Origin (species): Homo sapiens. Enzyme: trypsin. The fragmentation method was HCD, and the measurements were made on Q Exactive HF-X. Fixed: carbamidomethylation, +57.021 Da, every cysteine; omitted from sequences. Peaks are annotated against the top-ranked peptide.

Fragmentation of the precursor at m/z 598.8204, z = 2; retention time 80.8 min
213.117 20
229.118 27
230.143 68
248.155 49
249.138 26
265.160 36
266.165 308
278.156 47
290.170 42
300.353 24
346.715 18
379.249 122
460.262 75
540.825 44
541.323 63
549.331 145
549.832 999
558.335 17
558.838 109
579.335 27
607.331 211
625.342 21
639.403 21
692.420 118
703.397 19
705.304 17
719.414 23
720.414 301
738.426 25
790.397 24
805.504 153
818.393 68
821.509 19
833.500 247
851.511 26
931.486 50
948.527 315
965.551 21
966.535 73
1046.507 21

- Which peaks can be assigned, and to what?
  266.165 y2; 379.249 y3; 639.403 y5; 278.156 b2; 705.304 b5; 818.393 b6; 1046.507 b8; 248.155 y2-H2O; 249.138 y2-NH3; 821.509 y7-H3PO4; 460.262 b4-H3PO4; 607.331 b5-H3PO4; 720.414 b6-H3PO4; 833.500 b7-H3PO4; 948.527 b8-H3PO4; 790.397 a6; 549.832 precursor-H3PO4 2+; 229.118 internal DL

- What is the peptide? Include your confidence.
  R[Label:13C(6)]DLS[Phospho]FLLDK[Label:2H(4)] [99%]

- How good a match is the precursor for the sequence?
  Since the calculated m/z is 598.8196, the error works out to +1.3 ppm.

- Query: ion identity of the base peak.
  m/z 549.832: precursor-H3PO4 2+, the whole peptide after loss of phosphoric acid.